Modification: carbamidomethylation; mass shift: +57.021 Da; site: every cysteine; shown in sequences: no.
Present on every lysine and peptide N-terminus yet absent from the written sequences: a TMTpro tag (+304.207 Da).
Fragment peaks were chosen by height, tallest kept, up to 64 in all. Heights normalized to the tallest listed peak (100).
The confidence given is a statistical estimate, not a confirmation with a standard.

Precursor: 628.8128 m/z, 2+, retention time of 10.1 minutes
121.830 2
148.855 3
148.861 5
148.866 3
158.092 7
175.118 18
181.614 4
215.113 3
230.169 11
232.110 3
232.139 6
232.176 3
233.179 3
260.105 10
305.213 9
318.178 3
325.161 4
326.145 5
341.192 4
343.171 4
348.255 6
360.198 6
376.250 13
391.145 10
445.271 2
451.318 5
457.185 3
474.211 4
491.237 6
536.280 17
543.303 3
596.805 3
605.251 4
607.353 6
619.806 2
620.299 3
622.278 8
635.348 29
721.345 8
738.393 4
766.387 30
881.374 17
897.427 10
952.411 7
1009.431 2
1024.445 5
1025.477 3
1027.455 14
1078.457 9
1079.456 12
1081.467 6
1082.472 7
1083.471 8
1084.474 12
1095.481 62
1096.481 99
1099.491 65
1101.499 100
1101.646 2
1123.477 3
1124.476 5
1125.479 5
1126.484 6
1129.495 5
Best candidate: ACVMMQGR, probability 0.99
Mods: only the fixed ones | Molecular formula: C44[13C]7H90N14[15N]2O14S3 | Matched intensity: 31% | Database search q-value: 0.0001 | From protein: Purine nucleoside phosphorylase (PNP, P00491) | Protein positions: 77-84 | Taxon: Homo sapiens | Residues whose order the peaks leave open: none
Marked peaks: 158.092 [y1-NH3] | 175.118 [y1] | 215.113 [y2-NH3] | 232.139 [y2] | 305.213 [intact tag] | 343.171 [y3-NH3] | 348.255 [a1] | 360.198 [y3] | 376.250 [b1] | 391.145 [internal CVM] | 474.211 [y4-NH3] | 491.237 [y4] | 536.280 [b2] | 605.251 [y5-NH3] | 607.353 [a3] | 619.806 [precursor-H2O^2] | 620.299 [precursor-NH3^2] | 622.278 [y5] | 635.348 [b3] | 721.345 [y6] | 738.393 [a4] | 766.387 [b4] | 881.374 [y7] | 897.427 [b5] | 1025.477 [b6]

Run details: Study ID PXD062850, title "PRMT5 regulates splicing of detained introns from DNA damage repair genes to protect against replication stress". The sample material stems from Homo sapiens. The digesting enzyme was trypsin. Fragment spectra were generated by HCD and measured on Orbitrap Eclipse.